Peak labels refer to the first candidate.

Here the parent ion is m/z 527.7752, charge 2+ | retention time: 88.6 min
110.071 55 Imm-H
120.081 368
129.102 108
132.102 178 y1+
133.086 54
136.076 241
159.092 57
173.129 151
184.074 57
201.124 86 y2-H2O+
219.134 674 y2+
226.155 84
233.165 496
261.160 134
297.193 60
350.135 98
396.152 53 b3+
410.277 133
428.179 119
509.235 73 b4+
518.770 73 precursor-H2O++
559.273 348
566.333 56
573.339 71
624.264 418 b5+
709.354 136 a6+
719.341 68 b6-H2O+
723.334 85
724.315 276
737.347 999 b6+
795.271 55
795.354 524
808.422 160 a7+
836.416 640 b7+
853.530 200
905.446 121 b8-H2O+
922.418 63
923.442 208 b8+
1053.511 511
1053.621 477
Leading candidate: HEEIDLVSL
Certainty: 99%
Elemental formula: C46H75N11O17
Calculated monoisotopic mass: 1053.5342 Da
Precursor mass error: +1.5 ppm
Share of listed intensity explained: 45%
Bond coverage: 6 of 8
Taxon: Homo sapiens
Observed mass: 1053.536 Da
Order not fixed by the main ion series: H1-E3

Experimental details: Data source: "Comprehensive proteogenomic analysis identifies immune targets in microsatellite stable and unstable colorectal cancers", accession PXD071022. Sample species: Homo sapiens. Sample conditions: material: primary tumor tissue (colon); clinical group: colorectal adenocarcinoma; extract: HLA class I peptides (W6/32 immunoprecipitation). Keep in mind that nobody digested this sample with a protease before measuring it. MS used: Orbitrap Ascend.